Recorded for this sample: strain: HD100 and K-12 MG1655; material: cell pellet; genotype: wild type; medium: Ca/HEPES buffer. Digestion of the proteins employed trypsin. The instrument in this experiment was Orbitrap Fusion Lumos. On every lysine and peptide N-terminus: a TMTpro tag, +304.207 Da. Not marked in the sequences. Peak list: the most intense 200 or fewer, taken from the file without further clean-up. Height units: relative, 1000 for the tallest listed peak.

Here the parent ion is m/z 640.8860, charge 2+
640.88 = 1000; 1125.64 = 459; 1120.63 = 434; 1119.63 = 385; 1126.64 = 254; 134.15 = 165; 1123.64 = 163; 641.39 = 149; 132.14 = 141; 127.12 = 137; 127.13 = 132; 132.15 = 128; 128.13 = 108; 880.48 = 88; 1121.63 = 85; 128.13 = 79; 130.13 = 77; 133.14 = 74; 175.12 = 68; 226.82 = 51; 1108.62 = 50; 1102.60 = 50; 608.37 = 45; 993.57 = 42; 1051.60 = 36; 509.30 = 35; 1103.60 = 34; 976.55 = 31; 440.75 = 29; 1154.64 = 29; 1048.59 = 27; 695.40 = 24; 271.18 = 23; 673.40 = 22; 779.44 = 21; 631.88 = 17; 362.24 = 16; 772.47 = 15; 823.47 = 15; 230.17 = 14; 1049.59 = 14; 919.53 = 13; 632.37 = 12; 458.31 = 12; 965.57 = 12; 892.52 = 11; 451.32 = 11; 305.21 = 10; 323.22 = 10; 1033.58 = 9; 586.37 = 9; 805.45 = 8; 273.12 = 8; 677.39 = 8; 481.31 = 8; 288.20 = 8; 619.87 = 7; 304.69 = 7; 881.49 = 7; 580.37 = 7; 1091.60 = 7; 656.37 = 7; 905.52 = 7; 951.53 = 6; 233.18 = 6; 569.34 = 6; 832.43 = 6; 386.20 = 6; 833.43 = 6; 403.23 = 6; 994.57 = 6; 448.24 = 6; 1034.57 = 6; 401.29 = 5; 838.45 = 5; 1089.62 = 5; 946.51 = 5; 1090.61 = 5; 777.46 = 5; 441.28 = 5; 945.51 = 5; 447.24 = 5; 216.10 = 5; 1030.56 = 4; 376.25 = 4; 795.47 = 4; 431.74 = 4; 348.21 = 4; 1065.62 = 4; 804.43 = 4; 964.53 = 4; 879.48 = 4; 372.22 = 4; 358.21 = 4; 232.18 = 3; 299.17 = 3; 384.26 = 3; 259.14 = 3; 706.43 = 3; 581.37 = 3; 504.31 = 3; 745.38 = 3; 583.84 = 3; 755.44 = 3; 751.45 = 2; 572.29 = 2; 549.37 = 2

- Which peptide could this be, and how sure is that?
  GFVSQGIIR
Estimated probability: 0.99
Not ruled out: nothing close

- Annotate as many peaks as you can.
  tag reporter: 127.12
tag reporter: 127.13
tag reporter: 128.13
tag reporter: 128.13
tag reporter: 130.13
tag reporter: 132.14
tag reporter: 132.15
tag reporter: 133.14
tag reporter: 134.15
y1: 175.12
y2-NH3: 271.18
SQG internal: 273.12
y2: 288.20
QGI internal: 299.17
cleaved tag: 305.21
b1: 362.24
y3-NH3: 384.26
SQGI internal: 386.20
y3: 401.29
y4-NH3: 441.28
y4: 458.31
a2: 481.31
b2: 509.30
y5-NH3: 569.34
a3: 580.37
y5: 586.37
b3: 608.37
p-H2O++: 631.88
p-NH3++: 632.37
p++: 640.88
p++ iso1: 641.39
y6-NH3: 656.37
y6: 673.40
b4-H2O: 677.39
b4: 695.40
y7-NH3: 755.44
y7: 772.47
a5: 795.47
b5-H2O: 805.45
b5: 823.47
b6: 880.48
b6 iso1: 881.49
y8: 919.53
a7: 965.57
b7: 993.57
b7 iso1: 994.57
b8-NH3: 1089.62

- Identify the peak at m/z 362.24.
  The ion at m/z 362.24 is b1, corresponding to the first residue (G), charge 1+.

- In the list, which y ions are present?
  y1, y2, y3, y4, y5, y6, y7 and y8.